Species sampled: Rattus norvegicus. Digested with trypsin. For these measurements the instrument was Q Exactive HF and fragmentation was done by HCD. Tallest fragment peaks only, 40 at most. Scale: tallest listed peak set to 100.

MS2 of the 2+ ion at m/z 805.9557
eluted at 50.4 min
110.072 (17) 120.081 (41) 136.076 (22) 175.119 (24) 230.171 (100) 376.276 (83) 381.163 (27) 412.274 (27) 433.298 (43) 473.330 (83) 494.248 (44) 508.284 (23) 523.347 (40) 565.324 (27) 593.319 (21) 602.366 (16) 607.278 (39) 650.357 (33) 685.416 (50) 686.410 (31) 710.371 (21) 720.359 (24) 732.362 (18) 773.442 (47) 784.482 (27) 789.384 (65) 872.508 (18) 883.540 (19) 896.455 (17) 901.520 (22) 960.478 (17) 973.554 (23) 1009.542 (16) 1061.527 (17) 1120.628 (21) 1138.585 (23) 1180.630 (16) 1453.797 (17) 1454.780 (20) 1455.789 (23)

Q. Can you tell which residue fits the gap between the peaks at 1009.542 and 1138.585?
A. Gap of 129.043 observed, consistent with residue mass 129.043 for glutamate (E).

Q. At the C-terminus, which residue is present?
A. Residue: lysine (K).

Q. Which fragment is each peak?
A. 376.276 is y1 | 473.330 is y2 | 602.366 is y3 | 901.520 is y5 | 710.371 is b4 | 896.455 is b5 | 1009.542 is b6 | 1138.585 is b7 | 883.540 is y5-H2O | 120.081 is imm F | 230.171 is whole tag

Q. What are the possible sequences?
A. [TMT6plex]-GEFFWLEPK[TMT6plex], near certain

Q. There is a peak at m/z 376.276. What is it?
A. The peak at m/z 376.276 comes from y1, that is, the last residue (K), charge 1+.